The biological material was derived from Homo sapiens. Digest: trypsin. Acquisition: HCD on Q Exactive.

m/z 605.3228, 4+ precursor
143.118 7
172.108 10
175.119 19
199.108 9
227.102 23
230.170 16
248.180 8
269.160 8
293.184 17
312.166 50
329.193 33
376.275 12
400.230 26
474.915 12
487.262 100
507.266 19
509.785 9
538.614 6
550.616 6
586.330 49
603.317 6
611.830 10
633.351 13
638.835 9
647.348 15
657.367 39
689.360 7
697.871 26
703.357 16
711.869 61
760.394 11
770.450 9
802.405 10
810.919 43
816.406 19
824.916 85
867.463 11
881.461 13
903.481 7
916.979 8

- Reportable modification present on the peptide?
  Yes. The peptide carries the following: a TMT 6/10/11-plex tag on the N-terminus.

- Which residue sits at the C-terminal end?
  Arginine, written R.

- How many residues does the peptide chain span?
  Its length is 20 residues.

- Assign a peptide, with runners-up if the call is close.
  * [TMT6plex]-RAFREEFGAEPELAVSAPGR (0.99)

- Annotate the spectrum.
  y1+ at 175.119, y3+ at 329.193, y4+ at 400.230, y5+ at 487.262, y6+ at 586.330, y7+ at 657.367, y8+ at 770.450, b6++ at 509.785, b8++ at 611.830, b9++ at 647.348, b10++ at 711.869, b10+++ at 474.915, b11++ at 760.394, b11+++ at 507.266, b12++ at 824.916, b13++ at 881.461, b14++ at 916.979, y3-NH3+ at 312.166, b8-NH3++ at 603.317, b9-NH3++ at 638.835, b10-NH3++ at 703.357, b12-NH3++ at 816.406, internal EP-CO at 199.108, internal EP at 227.102, intact tag at 230.170

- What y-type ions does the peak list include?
  y1, y3, y4, y5, y6, y7 and y8.